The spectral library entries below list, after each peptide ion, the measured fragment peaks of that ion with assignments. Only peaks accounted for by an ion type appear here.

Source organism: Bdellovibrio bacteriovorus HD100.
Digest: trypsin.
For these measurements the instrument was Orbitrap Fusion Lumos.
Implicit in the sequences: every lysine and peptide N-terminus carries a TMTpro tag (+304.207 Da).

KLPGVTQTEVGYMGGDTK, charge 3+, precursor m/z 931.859
230.113	29	int. TQ
231.097	17	int. TE
305.214	91	intact tag
320.160	29	int. VGY
330.165	14	int. TEV
361.117	20	int. MGGD
369.261	117	b1 2+
425.803	284	b2 2+
451.319	259	y1
456.741	25	y6 2+
460.203	16	int. TQTE
483.256	20	int. PGVTQ
502.840	154	b4 2+
552.369	833	y2
593.894	45	b6-H2O 2+
602.898	260	b6 2+
657.922	76	b7-H2O 2+
666.927	397	b7 2+
717.451	391	b8 2+
724.414	197	y4
737.515	349	b1
772.966	216	b9-H2O 2+
781.435	817	y5
781.972	999	b9 2+
831.505	358	b10 2+
850.599	381	b2
860.016	490	b11 2+
912.476	467	y6
926.187	86	precursor-NH3 3+
941.549	134	b12 2+
1004.675	46	b4
1007.071	18	b13 2+
1075.538	166	y7
1075.747	36	a5
1103.741	138	b5
1114.556	26	y8-H2O
1132.560	610	y8
1204.785	57	b6
1231.628	190	y9
1332.853	51	b7
1360.665	77	y10
1433.897	14	b8
1461.718	70	y11
1562.937	55	b9
1572.764	22	y12-NH3
1662.007	22	b10
1690.818	51	y13
1719.025	16	b11
1943.958	44	y16
1944.975	75	y16 M+1
Probability: 99%

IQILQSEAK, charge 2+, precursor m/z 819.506
305.214	621	intact tag
390.303	400	a1
418.299	905	b1
451.318	999	y1
522.360	303	y2
546.355	627	b2
659.438	423	b3
738.428	612	y4
772.521	401	b4
866.495	226	y5
900.583	354	b5
979.570	279	y6
Probability: 99%

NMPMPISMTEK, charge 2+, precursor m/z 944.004
305.214	244	intact tag
419.258	458	b1
451.321	713	y1
546.316	157	y7-H2O 2+
550.295	531	b2
778.390	440	b4
899.479	346	y5
988.524	180	b6
1091.614	251	y7-H2O
1109.618	999	y7
1337.714	253	y9
Probability: 98%

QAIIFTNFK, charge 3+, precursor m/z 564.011
120.081	421	imm F
216.097	33	int. TN
221.128	32	int. FT-CO
231.113	31	int. FT-H2O
249.122	37	int. FT
305.214	109	intact tag
345.154	16	int. FTN-H2O
363.167	17	int. FTN
405.277	22	a1
433.272	267	b1
451.319	654	y1
476.315	49	a2
504.309	791	b2
589.398	131	a3
598.387	287	y2
617.393	999	b3
695.403	83	y3-NH3
702.481	37	a4
712.430	166	y3
730.477	499	b4
796.452	54	y4-NH3
813.478	93	y4
849.554	14	a5
877.547	54	b5
942.533	15	y5-H2O
943.522	42	y5-NH3
960.549	30	y5
Probability: 99%